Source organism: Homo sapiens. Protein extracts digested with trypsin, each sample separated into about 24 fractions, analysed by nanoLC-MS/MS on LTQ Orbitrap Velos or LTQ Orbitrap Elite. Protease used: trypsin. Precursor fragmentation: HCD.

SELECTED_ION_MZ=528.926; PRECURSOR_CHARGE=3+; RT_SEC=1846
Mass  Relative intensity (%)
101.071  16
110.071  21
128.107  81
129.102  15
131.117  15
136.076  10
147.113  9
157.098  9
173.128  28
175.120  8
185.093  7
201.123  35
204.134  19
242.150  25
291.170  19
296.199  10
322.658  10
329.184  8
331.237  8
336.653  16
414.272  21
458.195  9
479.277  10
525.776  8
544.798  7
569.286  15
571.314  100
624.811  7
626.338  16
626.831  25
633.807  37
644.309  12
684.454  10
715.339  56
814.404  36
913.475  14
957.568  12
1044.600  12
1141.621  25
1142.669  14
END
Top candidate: (ac)-IYESHVGISSHEGK
Confidence in the match: 99%
Backbone bonds with an ion: 9 of 13; From protein: 1,4-alpha-glucan-branching enzyme (GBE1, Q04446); Species: Homo sapiens; Precursor neutral mass: 1583.756 Da; Residues the ladder does not order: G7-I8, S9-E12
Assignments: 110.071 immonium H | 128.107 a(1) | 129.102 y(1)-H2O | 136.076 immonium Y | 147.113 y(1) | 157.098 int. VG | 173.128 int. IS-CO | 201.123 int. IS | 204.134 y(2) | 291.170 a(2) | 322.658 y(6)^2 | 336.653 b(5)^2 | 525.776 y(10)^2 | 569.286 y(11)^2 | 633.807 y(12)^2 | 715.339 y(13)^2 | 814.404 y(8) | 913.475 y(9)